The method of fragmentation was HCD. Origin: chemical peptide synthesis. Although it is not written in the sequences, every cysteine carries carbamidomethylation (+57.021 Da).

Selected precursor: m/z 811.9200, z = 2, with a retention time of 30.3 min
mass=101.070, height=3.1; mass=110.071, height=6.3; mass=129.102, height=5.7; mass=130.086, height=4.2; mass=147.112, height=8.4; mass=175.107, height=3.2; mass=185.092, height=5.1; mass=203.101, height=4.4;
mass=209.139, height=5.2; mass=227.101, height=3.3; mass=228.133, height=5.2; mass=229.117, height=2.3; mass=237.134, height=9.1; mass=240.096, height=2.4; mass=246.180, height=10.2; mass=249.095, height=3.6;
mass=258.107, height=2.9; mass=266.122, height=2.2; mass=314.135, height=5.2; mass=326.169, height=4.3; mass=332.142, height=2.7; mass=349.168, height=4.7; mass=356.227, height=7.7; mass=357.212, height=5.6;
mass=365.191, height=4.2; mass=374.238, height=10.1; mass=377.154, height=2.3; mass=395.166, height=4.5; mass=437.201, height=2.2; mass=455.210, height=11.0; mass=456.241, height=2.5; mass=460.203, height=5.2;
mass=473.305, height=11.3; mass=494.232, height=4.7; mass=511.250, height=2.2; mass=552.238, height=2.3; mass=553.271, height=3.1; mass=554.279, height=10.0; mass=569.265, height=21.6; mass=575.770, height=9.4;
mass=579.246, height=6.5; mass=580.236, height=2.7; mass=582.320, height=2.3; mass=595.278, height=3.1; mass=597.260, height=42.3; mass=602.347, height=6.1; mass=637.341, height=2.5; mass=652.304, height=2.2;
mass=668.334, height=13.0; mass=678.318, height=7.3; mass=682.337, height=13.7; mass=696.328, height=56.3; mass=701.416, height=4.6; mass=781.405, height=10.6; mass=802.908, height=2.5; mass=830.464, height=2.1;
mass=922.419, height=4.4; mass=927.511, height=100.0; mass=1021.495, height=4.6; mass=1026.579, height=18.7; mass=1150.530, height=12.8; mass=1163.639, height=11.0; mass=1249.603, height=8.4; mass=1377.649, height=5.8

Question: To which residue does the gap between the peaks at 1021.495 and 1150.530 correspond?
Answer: Gap 129.035: glutamate (E), residue mass 129.043.

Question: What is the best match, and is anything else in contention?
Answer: TTEQHVPEVEVQVK (prob. 99%)

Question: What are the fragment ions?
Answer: imm Q 101.070, imm H 110.071, y1-H2O 129.102, y1-NH3 130.086, y1 147.112, a2 175.107, b2-H2O 185.092, b2 203.101, internal HV-CO 209.139, internal PE 227.101, internal VQ 228.133, internal EV 229.117, internal HV 237.134, internal EQ-H2O 240.096, y2 246.180, internal EQ 258.107, internal QH 266.122, b3-H2O 314.135, internal VPE 326.169, b3 332.142, y3-H2O 356.227, y3-NH3 357.212, internal QHV 365.191, y3 374.238, internal EQH-H2O 377.154, internal EQH 395.166, internal PEVE 455.210, internal VEVQ 456.241, b4 460.203, y4 473.305, internal EQHV 494.232, b9++ 511.250, internal PEVEV 554.279, a5 569.265, b10++ 575.770, b5-H2O 579.246, b5-NH3 580.236, y10++ 582.320, b5 597.260, y5 602.347, y11-H2O++ 637.341, a6 668.334, b6-H2O 678.318, internal PEVEVQ 682.337, b6 696.328, y6 701.416, prec-H2O++ 802.908, y7 830.464, b8 922.419, y8 927.511, b9 1021.495, y9 1026.579, b10 1150.530, y10 1163.639, b11 1249.603, b12 1377.649

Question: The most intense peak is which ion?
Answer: It is y8 at m/z 927.511: the last 8 residues (PEVEVQVK), charge 1+.

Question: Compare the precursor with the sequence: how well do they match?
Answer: The error is -3.5 ppm, given a calculated m/z of 811.9229.

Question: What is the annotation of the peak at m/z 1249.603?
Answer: At m/z 1249.603: b11, corresponding to the first 11 residues (TTEQHVPEVEV), charge 1+.

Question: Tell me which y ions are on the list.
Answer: y1, y2, y3, y4, y5, y6, y7, y8, y9 and y10.